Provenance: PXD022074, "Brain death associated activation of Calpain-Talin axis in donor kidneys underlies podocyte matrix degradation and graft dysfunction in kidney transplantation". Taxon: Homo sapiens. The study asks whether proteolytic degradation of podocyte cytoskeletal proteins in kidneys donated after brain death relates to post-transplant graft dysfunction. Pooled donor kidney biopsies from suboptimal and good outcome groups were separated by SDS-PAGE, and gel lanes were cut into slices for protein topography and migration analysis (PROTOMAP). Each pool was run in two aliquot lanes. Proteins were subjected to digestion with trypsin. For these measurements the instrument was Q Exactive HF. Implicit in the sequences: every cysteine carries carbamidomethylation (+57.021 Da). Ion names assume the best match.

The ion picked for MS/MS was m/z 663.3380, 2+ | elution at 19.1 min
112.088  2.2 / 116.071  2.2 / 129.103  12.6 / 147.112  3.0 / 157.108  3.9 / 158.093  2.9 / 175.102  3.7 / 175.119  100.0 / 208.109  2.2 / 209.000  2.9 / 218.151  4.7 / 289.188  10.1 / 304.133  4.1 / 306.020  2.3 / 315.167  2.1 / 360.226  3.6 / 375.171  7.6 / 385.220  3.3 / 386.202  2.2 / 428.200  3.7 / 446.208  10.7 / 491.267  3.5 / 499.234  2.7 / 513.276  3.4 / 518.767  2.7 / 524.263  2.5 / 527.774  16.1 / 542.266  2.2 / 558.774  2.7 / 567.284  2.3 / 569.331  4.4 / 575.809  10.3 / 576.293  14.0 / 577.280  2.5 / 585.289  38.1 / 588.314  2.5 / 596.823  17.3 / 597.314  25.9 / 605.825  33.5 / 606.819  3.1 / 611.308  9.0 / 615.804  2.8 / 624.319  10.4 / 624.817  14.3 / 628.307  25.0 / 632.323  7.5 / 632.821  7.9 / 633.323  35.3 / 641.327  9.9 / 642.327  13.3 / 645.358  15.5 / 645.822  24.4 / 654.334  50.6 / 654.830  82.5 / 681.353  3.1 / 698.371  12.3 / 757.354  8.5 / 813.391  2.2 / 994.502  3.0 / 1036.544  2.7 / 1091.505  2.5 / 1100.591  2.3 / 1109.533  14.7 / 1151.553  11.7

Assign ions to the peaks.
175.119 (y1), 569.331 (y4), 698.371 (y5), 813.391 (y6), 605.825 (y9²⁺), 385.220 (b3), 513.276 (b4), 628.307 (b5), 757.354 (b6), 1151.553 (b9), 157.108 (y1-H2O), 158.093 (y1-NH3), 681.353 (y5-NH3), 596.823 (y9-H2O²⁺), 597.314 (y9-NH3²⁺), 567.284 (b9-H2O²⁺), 654.334 (parent-H2O²⁺), 654.830 (parent-NH3²⁺), 112.088 (R-NH3 immonium)

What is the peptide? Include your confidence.
DLRQDEHTRR (confidence 99%)

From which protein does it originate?
Rho-related GTP-binding protein RhoC (RHOC, P08134), residues 120 to 129.